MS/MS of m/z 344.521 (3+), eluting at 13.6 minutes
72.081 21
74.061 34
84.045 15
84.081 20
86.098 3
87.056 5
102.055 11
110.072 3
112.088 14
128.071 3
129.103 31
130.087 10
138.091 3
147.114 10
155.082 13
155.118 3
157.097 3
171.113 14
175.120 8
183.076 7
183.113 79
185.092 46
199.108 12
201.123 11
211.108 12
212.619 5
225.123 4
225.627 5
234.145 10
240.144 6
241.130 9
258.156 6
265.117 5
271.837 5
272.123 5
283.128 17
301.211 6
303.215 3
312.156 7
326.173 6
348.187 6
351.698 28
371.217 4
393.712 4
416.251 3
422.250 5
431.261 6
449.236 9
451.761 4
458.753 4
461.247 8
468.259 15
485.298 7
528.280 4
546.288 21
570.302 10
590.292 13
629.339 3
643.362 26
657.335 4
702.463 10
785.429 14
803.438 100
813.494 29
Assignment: EVTRPTNSK
Match probability: 99%
Modified residues: none; Explained intensity: 55%; Backbone bonds with an ion: 8 of 8; Protein's organism: Homo sapiens; Observed mass: 1030.541 Da
Ion assignments:
803.438: y7
74.061: y1^2
129.103: y1-H2O
351.698: y6^2
72.081: immonium V
546.288: y5
84.081: immonium K-NH3
84.045: immonium E-H2O
468.259: b4-H2O
785.429: y7-H2O
171.113: internal PT-CO
112.088: immonium R-NH3
199.108: internal PT
211.108: b2-H2O
201.123: a2
102.055: a1
147.114: y1
130.087: y1-NH3
234.145: y2
449.236: y4
312.156: b3-H2O
348.187: y3
240.144: internal TR-H2O
258.156: internal TR
87.056: immonium N
225.123: y4^2
393.712: y7-NH3^2
451.761: y8^2
528.280: y5-H2O

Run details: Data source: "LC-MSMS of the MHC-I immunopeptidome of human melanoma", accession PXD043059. The sample was prepared from Homo sapiens. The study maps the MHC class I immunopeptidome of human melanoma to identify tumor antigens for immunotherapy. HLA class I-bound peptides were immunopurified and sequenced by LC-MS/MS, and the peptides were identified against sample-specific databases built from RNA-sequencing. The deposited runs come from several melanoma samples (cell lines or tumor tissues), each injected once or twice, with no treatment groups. Protease: none. The instrument used was orbitrap.